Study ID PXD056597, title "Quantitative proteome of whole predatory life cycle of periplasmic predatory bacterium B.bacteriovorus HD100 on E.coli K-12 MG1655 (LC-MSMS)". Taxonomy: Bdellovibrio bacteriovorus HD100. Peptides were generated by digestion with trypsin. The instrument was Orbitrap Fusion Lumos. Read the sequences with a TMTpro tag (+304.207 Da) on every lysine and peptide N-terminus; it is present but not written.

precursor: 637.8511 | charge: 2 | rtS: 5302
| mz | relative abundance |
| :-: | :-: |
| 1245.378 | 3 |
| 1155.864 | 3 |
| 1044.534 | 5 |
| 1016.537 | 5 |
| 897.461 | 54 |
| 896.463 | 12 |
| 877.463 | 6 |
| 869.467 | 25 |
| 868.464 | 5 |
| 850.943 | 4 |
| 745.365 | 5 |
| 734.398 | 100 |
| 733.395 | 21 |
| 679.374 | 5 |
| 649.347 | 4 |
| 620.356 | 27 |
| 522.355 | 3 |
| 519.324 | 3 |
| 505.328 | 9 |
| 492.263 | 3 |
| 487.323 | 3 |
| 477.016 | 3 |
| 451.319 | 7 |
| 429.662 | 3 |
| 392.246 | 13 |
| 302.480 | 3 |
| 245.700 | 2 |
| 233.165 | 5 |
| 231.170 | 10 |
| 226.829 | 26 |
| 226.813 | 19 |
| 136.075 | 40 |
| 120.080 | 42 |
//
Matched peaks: 120.080 immonium F; 136.075 immonium Y; 231.170 y2+; 392.246 b1+; 487.323 b2-H2O+; 505.328 b2+; 620.356 b3+; 734.398 b4+; 869.467 a5+; 897.461 b5+; 1016.537 a6+; 1044.534 b6+
Possible sequences:
  SIDNYFLV 0.99
Modified residues: only the fixed ones | Elemental formula: C54[13C]7H92N10[15N]2O17 | Matched intensity: 70% | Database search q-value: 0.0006 | Protein: DNA 3'-5' helicase (Bd3139, Q6MIL6) | Position in protein: 1000-1007 | Observed mass: 1273.688 Da